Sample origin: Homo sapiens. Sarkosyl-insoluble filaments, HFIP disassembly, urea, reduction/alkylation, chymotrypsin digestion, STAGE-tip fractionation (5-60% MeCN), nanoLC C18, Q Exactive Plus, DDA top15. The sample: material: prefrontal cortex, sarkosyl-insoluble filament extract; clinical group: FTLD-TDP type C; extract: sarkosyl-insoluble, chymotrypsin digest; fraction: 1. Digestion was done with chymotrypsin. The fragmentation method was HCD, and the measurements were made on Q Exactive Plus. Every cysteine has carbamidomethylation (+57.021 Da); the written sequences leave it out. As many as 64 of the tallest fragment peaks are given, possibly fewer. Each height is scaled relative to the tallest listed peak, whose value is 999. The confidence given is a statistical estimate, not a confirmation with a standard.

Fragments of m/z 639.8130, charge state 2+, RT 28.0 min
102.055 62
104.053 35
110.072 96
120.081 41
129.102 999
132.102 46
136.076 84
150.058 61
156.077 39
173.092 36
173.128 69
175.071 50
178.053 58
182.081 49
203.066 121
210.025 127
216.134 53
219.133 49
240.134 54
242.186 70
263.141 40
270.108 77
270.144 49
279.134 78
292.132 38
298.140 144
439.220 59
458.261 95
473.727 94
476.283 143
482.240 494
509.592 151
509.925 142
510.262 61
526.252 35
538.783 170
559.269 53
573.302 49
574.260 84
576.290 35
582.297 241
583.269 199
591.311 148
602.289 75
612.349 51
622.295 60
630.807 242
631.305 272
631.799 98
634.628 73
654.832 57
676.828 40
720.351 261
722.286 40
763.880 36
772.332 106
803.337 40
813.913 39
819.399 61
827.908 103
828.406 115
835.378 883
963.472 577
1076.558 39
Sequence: DSIKDEDRTSL
Reliability: 99%
Mods: none
Theoretical neutral mass: 1277.6099 Da
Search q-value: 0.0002
Observed mass: 1277.611 Da
Order taken from the database: R8-T9
Interpreted peaks: {"102.055": "immonium E", "132.102": "y(1)", "175.071": "a(2)", "203.066": "b(2)", "219.133": "y(2)", "242.186": "IK internal", "298.140": "b(3)-H2O", "473.727": "y(8)-NH3++", "476.283": "y(4)", "482.240": "y(8)++", "538.783": "y(9)++", "559.269": "b(5)", "573.302": "y(5)-H2O", "574.260": "b(10)++", "582.297": "y(10)++", "591.311": "y(5)", "630.807": "p-H2O++", "631.305": "p-NH3++", "720.351": "y(6)", "803.337": "b(7)", "835.378": "y(7)", "963.472": "y(8)", "1076.558": "y(9)"}